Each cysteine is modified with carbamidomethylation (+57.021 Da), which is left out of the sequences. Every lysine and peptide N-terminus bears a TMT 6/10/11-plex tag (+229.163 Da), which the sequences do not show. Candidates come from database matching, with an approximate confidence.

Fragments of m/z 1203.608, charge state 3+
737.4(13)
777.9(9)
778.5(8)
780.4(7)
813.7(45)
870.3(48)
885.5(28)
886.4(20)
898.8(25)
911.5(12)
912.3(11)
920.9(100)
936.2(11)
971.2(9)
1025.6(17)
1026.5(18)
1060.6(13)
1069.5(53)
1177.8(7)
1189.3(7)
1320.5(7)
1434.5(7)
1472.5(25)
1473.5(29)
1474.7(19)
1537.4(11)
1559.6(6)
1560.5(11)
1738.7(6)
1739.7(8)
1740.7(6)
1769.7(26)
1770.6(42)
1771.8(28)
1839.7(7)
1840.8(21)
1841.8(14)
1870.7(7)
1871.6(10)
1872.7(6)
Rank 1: RPEFFTFGGNTAALTPLSPSTSENCSAYK [0.90]
Chemical formula: C155[13C]8H248N38[15N]2O50S; Backbone bonds with an ion: 7 of 28; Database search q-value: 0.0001; Protein's organism: Mus musculus
What each peak is: 920.9 = b15 2+, 1069.5 = b18 2+, 870.3 = b14 2+, 813.7 = b13 2+, 885.5 = y14 2+, 1769.7 = y14, 1472.5 = y11, 1025.6 = b17 2+, 911.5 = b15-H2O 2+, 936.2 = y15 2+, 971.2 = y6, 777.9 = b12 2+, 1739.7 = b14 isotope, 780.4 = y12 2+, 1870.7 = y15, 1559.6 = y12, 1738.7 = b14

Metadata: Derived from Mus musculus. The protease used was trypsin. Note that fragmentation was by CID. The fragment scans are low resolution (about ±0.5 m/z).